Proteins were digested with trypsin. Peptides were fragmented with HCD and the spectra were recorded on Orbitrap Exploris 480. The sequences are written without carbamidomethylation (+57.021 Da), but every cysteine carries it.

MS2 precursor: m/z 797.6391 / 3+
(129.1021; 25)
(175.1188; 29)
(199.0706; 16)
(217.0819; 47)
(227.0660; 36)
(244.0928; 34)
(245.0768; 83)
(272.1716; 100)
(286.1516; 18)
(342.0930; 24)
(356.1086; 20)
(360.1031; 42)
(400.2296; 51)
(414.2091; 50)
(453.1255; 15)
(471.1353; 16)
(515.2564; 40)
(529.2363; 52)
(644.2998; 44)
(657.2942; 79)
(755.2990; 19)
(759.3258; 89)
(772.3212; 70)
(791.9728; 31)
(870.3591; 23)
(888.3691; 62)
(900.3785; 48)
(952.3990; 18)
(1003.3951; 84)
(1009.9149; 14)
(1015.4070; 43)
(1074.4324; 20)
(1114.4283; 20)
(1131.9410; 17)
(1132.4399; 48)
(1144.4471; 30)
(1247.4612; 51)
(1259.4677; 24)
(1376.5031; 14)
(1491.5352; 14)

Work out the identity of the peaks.
m/z 175.1188: y(1)+
m/z 217.0819: internal DE-CO
m/z 227.0660: internal DE-H2O
m/z 244.0928: internal QD
m/z 245.0768: internal DE
m/z 272.1716: y(2)+
m/z 286.1516: b(2)+
m/z 342.0930: internal DED-H2O
m/z 360.1031: internal DED
m/z 400.2296: y(3)+
m/z 414.2091: b(3)+
m/z 515.2564: y(4)+
m/z 529.2363: b(4)+
m/z 644.2998: y(5)+
m/z 657.2942: b(5)+
m/z 755.2990: b(6)-NH3+
m/z 759.3258: y(6)+
m/z 772.3212: b(6)+
m/z 870.3591: y(7)-H2O+
m/z 888.3691: y(7)+
m/z 900.3785: b(7)+
m/z 1003.3951: y(8)+
m/z 1015.4070: b(8)+
m/z 1114.4283: y(9)-H2O+
m/z 1132.4399: y(9)+
m/z 1144.4471: b(9)+
m/z 1247.4612: y(10)+
m/z 1259.4677: b(10)+
m/z 1376.5031: y(11)+
m/z 1491.5352: y(12)+

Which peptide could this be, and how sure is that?
REQDQDQDEDEDEDEDQPR
P(correct): 0.99

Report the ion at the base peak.
m/z 272.1716, ion y(2)+, the last 2 residues (PR), charge 1+.

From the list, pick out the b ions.
b2, b3, b4, b5, b6, b7, b8, b9 and b10.

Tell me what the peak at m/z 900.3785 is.
That peak, m/z 900.3785, is b(7)+: the first 7 residues (REQDQDQ), charge 1+.